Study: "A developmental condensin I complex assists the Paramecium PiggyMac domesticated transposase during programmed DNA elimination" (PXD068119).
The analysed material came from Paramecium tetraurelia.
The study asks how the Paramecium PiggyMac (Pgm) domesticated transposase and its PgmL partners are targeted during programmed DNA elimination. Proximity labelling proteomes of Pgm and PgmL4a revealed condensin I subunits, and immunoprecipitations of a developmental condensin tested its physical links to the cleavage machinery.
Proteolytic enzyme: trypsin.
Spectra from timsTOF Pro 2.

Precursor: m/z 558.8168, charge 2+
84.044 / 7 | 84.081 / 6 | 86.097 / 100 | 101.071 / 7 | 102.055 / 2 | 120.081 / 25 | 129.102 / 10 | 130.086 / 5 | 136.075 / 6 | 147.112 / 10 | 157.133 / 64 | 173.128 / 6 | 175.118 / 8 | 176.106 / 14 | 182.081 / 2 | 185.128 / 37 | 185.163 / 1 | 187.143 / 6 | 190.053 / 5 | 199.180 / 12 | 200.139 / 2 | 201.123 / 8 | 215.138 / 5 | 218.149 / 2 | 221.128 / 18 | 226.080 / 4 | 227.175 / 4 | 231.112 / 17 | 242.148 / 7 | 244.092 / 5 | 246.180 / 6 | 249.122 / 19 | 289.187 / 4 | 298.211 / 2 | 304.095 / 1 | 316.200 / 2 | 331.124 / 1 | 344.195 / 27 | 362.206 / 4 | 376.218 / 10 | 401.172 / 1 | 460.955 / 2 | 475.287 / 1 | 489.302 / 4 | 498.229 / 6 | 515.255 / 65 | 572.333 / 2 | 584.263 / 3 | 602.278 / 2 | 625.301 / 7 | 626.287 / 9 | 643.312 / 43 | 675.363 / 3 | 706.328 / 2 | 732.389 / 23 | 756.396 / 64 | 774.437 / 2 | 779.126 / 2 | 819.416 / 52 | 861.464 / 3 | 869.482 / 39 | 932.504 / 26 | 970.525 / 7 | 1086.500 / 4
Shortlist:
1. AILSGDALSAAK (confidence 99%)
PTMs: none
Chemical formula: C48H85N13O17
Precursor error: +0.4 ppm
Share of listed intensity explained: 47%
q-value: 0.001
Precursor neutral mass: 1115.619 Da
What each peak is: 84.081: imm. K-NH3, 86.097: imm. L/I, 129.102: y1-H2O, 130.086: y1-NH3, 147.112: y1, 157.133: a2, 185.128: b2, 199.180: int. IL-CO, 200.139: y2-H2O, 201.123: y2-NH3, 218.149: y2, 227.175: int. IL, 244.092: int. GDA, 289.187: y3, 298.211: b3, 331.124: int. SGDA, 376.218: y4, 489.302: y5, 675.363: y7, 732.389: y8, 819.416: y9, 932.504: y10, 970.525: b11